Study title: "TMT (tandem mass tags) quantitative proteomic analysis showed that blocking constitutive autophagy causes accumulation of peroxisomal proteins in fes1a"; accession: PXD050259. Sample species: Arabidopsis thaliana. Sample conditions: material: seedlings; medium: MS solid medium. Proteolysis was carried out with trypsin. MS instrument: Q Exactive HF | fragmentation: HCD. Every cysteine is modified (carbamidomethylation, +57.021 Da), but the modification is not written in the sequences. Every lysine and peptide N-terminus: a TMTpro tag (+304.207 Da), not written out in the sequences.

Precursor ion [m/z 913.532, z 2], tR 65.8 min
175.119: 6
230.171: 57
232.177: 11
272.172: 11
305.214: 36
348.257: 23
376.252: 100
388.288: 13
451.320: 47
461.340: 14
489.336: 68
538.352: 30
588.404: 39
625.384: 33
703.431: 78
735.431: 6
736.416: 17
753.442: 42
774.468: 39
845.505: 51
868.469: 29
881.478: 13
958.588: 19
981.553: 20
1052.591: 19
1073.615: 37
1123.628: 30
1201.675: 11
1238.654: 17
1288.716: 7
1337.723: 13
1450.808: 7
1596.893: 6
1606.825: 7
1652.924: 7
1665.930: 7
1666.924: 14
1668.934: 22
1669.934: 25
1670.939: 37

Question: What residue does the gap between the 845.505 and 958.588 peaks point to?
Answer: Between the peaks lies a gap of 113.083, matching leucine or isoleucine (L/I), for which the residue mass is 113.084.

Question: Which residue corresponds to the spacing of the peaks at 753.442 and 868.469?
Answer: A gap of 115.027 fits aspartate (D), residue mass 115.027.

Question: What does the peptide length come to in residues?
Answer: Residues: 12.

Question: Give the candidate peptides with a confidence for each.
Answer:
  AIVDAALDQSSK (0.99)

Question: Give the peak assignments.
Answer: 451.320 y1, 538.352 y2, 625.384 y3, 753.442 y4, 868.469 y5, 981.553 y6, 1052.591 y7, 1123.628 y8, 1238.654 y9, 1337.723 y10, 1450.808 y11, 376.252 b1, 489.336 b2, 588.404 b3, 703.431 b4, 774.468 b5, 845.505 b6, 958.588 b7, 1073.615 b8, 1201.675 b9, 1288.716 b10, 735.431 y4-H2O, 736.416 y4-NH3, 348.257 a1, 461.340 a2, 305.214 cleaved tag

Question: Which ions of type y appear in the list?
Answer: y1, y2, y3, y4, y5, y6, y7, y8, y9, y10 and y11.